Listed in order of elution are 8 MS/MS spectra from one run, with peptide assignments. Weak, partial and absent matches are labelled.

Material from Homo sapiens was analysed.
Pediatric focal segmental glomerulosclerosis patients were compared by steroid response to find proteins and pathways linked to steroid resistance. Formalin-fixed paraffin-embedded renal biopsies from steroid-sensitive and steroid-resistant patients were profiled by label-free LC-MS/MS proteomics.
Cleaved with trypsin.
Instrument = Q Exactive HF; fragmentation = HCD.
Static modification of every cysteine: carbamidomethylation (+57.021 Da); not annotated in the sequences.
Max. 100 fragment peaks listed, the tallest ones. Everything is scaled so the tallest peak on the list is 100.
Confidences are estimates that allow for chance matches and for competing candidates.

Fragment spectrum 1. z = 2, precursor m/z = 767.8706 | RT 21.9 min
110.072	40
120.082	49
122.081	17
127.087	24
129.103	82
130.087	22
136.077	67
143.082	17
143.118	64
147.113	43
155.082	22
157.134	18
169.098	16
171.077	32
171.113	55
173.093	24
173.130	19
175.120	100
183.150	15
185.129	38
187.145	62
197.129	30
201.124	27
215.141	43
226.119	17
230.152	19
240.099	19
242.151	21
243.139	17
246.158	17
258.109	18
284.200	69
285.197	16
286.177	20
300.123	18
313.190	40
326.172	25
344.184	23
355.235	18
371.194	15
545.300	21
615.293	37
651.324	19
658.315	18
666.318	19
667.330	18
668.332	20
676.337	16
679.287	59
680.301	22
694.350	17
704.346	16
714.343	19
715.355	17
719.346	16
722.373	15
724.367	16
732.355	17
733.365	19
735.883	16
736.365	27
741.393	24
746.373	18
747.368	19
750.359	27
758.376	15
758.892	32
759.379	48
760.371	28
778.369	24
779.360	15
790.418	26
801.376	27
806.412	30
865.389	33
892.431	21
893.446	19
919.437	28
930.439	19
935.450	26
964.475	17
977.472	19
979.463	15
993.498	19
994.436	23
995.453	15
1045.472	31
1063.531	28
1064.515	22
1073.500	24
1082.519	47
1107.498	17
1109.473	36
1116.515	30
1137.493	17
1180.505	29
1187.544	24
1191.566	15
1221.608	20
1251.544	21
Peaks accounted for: y1 +R (175.120), y6 (679.287), y7 +V (778.369), y8 +S (865.389), y9 +E (994.436), y10 +D (1109.473), y11 +A (1180.505), y12 +A (1251.544), b2 +GI (171.113), b3 +L (284.200), b4 +A (355.235), y6-CH4SO (615.293), y9-CH4SO (930.439), y12-CH4SO (1187.544), a2 (143.118)
Sequence: GILAADESVGT(fo)M(ox)GNR (85%) / other (15%)
Mods: formylation on T11 and oxidation on M12 | Mass error: +11.3 ppm

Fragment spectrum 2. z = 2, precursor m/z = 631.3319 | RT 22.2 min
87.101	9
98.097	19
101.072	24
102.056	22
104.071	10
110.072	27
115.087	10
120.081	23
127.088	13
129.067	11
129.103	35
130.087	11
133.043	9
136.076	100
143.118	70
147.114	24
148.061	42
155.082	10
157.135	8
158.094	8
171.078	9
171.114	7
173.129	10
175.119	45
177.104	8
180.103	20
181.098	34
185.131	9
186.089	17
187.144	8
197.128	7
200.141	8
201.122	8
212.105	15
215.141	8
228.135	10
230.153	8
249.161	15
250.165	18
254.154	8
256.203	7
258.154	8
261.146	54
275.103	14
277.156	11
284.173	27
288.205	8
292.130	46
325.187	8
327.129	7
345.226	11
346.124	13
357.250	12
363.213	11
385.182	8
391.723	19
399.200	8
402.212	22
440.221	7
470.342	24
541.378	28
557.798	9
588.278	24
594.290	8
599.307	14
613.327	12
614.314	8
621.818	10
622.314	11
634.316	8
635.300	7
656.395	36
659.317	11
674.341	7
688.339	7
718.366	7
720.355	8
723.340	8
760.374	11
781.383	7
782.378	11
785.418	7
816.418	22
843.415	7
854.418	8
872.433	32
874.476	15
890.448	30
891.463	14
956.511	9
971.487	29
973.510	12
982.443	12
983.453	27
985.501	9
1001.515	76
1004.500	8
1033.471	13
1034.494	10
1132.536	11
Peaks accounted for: y1 +E (148.061), y2 +L (261.146), b2 +K(me)I (256.203), b3 +T (357.250), b4 +I (470.342), b5 +A (541.378), b6 +D (656.395), b7 +C (816.418), b9 +GQ (1001.515), b10²⁺ +L (557.798), prec-H2O²⁺ (622.314), Imm-Q (101.072), Imm-E (102.056), Imm-C(cam) (133.043)
Sequence: K(me)ITIADCGQLE (90%)
Mods: methylation on K1 | Mass error: +8.6 ppm

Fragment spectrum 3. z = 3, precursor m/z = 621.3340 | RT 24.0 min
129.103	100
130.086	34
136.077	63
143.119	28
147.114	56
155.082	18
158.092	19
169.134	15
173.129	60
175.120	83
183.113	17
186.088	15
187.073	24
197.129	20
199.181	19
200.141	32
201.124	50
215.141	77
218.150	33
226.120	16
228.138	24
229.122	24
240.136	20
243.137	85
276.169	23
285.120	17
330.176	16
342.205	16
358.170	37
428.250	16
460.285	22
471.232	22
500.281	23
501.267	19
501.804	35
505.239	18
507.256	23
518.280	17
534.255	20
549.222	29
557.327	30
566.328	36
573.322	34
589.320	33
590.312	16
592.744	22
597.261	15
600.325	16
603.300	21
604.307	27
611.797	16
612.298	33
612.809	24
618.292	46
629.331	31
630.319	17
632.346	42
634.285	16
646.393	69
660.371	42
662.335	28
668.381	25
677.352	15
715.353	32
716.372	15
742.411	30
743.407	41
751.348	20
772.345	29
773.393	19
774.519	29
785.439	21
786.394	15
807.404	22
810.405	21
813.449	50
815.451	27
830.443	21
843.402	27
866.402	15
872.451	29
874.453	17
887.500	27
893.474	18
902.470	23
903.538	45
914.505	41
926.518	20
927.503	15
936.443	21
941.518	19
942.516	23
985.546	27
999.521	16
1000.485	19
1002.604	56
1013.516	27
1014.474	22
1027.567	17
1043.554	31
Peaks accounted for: y1 +R (175.120), y4 +LTA (460.285), y5 +E (589.320), y6 +A (660.371), y7 +M(ox) (807.404), y8 +E (936.443), b4 (501.267), b5 +Q (629.331), b6 +L (742.411), b7 +A (813.449), b8 +L (926.518), y1-NH3 (158.092), y3-NH3 (330.176), y7-CH4SO (743.407), y8-CH4SO (872.451), b5-NH3 (612.298)
Sequence: KTQE(me)QLALEM(ox)AELTAR (45%) / K(me)TQEQLALEM(ox)AELTAR (40%) / other (15%)
Localization is not certain.

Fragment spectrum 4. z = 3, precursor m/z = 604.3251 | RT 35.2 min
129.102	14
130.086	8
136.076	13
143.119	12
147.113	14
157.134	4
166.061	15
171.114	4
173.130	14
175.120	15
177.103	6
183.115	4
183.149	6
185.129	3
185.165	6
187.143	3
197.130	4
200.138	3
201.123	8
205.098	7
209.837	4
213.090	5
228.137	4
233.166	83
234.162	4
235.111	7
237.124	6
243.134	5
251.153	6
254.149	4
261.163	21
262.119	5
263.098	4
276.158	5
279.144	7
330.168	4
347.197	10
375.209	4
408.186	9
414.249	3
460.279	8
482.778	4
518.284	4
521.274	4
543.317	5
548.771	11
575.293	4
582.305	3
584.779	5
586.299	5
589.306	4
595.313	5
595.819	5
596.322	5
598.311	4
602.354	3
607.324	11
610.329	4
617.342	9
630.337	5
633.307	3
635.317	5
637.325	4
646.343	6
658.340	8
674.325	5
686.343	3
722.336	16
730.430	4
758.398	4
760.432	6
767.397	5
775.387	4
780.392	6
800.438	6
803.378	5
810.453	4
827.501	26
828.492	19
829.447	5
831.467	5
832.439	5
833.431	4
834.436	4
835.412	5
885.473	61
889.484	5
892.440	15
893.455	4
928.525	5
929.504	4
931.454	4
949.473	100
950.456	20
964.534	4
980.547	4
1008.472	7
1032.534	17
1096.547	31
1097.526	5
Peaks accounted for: y1 +R (175.120), y4 +ETL (518.284), y7 +PIV (827.501), y7²⁺ (414.249), y8²⁺ +H (482.778), b1 +(fo)-H (166.061), b2 +L (279.144), b3 +E (408.186), b4 +I (521.274), b5 +N (635.317), y11-NH3²⁺ (637.325), y13-NH3²⁺ (758.398), a2 (251.153), prec-H2O³⁺ (598.311)
Sequence: (fo)-HLEINPDHPIVETLR (40%) / other (60%)

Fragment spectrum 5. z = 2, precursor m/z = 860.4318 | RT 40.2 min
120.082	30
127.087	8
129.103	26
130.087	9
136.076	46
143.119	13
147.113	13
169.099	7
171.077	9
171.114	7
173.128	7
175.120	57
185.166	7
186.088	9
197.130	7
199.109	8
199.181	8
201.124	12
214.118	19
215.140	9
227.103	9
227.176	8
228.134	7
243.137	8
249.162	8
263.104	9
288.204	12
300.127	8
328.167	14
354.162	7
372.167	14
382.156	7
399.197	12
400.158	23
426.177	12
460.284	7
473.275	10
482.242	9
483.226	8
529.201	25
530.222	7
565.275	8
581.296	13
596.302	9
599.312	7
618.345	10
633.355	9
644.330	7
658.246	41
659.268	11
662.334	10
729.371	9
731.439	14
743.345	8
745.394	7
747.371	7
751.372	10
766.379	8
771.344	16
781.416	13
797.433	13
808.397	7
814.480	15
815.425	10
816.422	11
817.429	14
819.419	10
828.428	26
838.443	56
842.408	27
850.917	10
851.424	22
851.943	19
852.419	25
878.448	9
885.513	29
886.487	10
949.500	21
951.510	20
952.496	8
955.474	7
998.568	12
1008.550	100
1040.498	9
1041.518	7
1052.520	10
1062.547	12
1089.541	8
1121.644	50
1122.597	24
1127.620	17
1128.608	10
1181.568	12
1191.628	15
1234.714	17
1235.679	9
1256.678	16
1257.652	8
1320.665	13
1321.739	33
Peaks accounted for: y1 +R (175.120), y2 +L (288.204), y4 +TA (460.284), y7 +ATV (731.439), y9 +AM(ox) (949.500), y11 +EI (1191.628), y12 +E (1320.665), y13²⁺ +H (729.371), b2 +(fo)-FS (263.104), b3 +H (400.158), b4 +E (529.201), b5 +E (658.246), b6 +I (771.344), y8-CH4SO (814.480), y9-CH4SO (885.513), y12-CH4SO (1256.678), b3-H2O (382.156), a3 (372.167), prec-H2O²⁺ (851.424), Imm-F (120.082)
Sequence: (fo)-FSHEEIAM(ox)ATVTALR (75%) / FS(fo)HEEIAM(ox)ATVTALR (10%) / other (15%)
Localization is not certain.

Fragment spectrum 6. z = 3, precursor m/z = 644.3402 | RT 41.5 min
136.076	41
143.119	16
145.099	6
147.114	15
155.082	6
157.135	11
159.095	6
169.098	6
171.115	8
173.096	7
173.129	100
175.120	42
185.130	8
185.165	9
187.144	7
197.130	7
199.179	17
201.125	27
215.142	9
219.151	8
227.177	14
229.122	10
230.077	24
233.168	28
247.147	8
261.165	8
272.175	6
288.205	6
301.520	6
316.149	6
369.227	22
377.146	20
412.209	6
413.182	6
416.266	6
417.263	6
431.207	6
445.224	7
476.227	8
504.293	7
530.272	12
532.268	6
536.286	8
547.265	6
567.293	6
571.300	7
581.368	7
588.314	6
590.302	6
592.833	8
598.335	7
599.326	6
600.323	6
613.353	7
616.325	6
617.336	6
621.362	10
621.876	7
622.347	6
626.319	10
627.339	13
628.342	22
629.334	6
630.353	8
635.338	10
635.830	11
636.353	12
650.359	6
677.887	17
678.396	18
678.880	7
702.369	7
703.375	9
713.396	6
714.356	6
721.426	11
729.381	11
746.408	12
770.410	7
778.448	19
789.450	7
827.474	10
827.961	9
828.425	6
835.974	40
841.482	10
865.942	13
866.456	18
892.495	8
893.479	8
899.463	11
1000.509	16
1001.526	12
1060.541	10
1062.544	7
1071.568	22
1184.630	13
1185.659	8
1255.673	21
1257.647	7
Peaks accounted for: y1 +K (147.114), y6 (713.396), y8 +GE (899.463), y9 +T (1000.509), y10 +A (1071.568), y10²⁺ (536.286), y11 +L (1184.630), y12 +A (1255.673), y12²⁺ (628.342), y16²⁺ (865.942), b2 +TV (201.125), b3 +D (316.149), a2 (173.129), DNF internal (377.146), Imm-Y (136.076)
Sequence: TVDNFVALATGEK(me)GFGYK (80%) / other (20%)

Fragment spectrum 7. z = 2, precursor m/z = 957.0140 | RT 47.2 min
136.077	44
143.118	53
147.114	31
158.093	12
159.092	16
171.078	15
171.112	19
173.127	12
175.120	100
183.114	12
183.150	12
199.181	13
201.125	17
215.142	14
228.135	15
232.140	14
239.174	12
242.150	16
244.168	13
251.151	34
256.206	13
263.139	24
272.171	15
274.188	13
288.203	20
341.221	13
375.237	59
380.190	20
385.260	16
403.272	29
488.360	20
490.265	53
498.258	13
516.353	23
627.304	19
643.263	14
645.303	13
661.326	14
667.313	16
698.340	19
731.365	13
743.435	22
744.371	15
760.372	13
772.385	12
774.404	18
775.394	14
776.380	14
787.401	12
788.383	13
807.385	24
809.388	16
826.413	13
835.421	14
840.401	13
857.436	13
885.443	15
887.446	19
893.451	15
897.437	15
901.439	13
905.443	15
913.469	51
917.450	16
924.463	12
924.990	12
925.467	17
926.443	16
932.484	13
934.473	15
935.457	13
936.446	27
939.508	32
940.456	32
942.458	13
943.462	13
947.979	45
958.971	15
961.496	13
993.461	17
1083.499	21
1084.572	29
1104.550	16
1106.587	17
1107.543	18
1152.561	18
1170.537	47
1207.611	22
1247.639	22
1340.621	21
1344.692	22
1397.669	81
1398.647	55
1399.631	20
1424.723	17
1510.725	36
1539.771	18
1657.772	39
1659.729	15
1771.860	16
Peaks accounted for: y1 +R (175.120), y2 +L (288.203), y3 +S (375.237), y4 +D (490.265), y7 +TTD (807.385), y9 +FE (1083.499), y10 +S (1170.537), y12 +GL (1340.621), y13 +G (1397.669), y14 +I (1510.725), b2 +K(me)L (256.206), b3 +F (403.272), b4 +I (516.353), y1-NH3 (158.093), b2-NH3 (239.174), b3-H2O (385.260), a4 (488.360), IGG internal (228.135), IGGL internal (341.221)
Sequence: K(me)LFIGGLSFETTDDSLR (90%)
Mods: methylation on K1 | Mass error: +10.1 ppm

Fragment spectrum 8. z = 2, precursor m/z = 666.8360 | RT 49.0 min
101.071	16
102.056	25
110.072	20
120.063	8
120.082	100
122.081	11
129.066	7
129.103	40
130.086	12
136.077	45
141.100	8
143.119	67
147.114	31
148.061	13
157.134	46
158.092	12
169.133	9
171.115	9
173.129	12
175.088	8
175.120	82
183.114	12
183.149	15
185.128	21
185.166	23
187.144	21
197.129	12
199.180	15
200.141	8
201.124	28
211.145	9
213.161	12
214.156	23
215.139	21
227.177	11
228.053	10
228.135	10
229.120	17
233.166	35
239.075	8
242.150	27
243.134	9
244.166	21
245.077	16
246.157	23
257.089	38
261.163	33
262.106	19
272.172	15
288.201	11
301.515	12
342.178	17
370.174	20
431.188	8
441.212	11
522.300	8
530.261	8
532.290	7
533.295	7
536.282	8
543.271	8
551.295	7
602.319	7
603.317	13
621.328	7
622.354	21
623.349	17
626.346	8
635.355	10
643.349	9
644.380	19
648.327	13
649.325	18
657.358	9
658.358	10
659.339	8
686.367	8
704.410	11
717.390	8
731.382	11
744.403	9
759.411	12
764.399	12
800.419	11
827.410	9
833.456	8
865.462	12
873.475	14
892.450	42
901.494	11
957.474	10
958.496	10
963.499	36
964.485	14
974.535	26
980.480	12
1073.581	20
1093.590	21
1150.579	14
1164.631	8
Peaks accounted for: y1 +R (175.120), y2 +A (246.157), y5 +ELF (635.355), y6 +E (764.399), y8 +GA (892.450), y9 +A (963.499), b2 +(fo)-NN (257.089), b3 +L (370.174), b4 +A (441.212), y1-NH3 (158.092), a3 (342.178), LAG internal (242.150), Imm-E (102.056), Imm-F (120.082)
Sequence: (fo)-NNLAGAEELFAR (85%) / other (15%)
Mods: formylation on the N-terminus | Mass error: +7.8 ppm